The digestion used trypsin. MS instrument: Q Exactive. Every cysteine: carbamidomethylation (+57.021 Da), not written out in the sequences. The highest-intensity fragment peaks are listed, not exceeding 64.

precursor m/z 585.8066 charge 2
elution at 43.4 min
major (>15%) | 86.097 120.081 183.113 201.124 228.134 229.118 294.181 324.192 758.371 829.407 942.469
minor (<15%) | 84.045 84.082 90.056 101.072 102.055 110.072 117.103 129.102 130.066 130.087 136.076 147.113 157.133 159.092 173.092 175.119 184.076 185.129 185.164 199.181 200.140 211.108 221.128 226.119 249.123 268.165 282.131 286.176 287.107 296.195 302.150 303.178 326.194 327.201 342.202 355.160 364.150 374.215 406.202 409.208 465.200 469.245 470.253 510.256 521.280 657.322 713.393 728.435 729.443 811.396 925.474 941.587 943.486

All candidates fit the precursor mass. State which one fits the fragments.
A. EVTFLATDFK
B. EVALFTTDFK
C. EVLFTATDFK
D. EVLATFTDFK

(D)
b and y ions that find a matching peak: 6 for A, 7 for B, 8 for C and 10 for D.

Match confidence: 99%
Peak assignments: y1 +K (147.113), y2 +F (294.181), y3 +D (409.208), y4 +T (510.256), y5 +F (657.322), y6 +T (758.371), y7 +A (829.407), y9^2+ +VL (521.280), b2 +EV (229.118), b3 +L (342.202), y1-H2O (129.102), y1-NH3 (130.087), y7-H2O (811.396), y7-H2O^2+ (406.202), y8-NH3 (925.474), b2-H2O (211.108), b3-H2O (324.192), a1 (102.055), a2 (201.124), internal LA-CO (157.133), internal AT (173.092), internal LA (185.129), internal TF-CO (221.128), internal TF (249.123), internal LAT-H2O (268.165), internal LAT (286.176), internal FTD (364.150), internal TFTD (465.200), imm E-H2O (84.045), imm K-NH3 (84.082), imm L/I (86.097), imm F (120.081)